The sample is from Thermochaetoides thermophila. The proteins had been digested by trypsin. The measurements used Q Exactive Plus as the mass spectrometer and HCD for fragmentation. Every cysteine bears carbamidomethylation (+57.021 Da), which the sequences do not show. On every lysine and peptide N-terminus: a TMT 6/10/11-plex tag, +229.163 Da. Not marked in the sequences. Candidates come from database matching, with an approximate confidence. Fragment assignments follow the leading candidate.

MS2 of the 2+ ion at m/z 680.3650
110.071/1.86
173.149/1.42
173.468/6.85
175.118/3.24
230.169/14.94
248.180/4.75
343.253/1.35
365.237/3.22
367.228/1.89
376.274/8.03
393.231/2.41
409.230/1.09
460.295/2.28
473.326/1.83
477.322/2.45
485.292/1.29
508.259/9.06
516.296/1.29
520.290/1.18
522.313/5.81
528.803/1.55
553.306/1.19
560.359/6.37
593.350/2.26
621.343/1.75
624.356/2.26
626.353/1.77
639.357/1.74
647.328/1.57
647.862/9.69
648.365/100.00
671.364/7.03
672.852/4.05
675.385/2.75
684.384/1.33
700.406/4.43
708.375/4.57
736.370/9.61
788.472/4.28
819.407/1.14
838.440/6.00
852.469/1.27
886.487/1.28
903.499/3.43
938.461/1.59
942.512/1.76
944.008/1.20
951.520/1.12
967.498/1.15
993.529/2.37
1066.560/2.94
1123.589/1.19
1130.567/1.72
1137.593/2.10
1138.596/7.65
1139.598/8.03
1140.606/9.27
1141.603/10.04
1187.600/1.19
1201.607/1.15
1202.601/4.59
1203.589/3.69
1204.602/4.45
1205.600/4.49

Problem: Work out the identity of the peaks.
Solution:
m/z 376.274: y1
m/z 477.322: y2
m/z 624.356: y3
m/z 852.469: y5
m/z 967.498: y6
m/z 393.231: b1
m/z 508.259: b2
m/z 621.343: b3
m/z 736.370: b4
m/z 460.295: y2-NH3
m/z 560.359: y3-CH4SO
m/z 675.385: y4-CH4SO
m/z 788.472: y5-CH4SO
m/z 903.499: y6-CH4SO
m/z 819.407: b5-CH4SO
m/z 365.237: a1
m/z 593.350: a3
m/z 708.375: a4
m/z 648.365: p-CH4SO^2
m/z 671.364: p-H2O^2
m/z 230.169: tag ion

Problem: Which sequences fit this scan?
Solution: YDIDM[Oxidation]TK
P(correct): 0.99
Alternative assignments: none

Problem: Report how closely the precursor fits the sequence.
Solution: The calculated m/z is 680.3652, so the error is -0.2 ppm.

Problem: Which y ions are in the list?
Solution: y1, y2, y3, y5 and y6.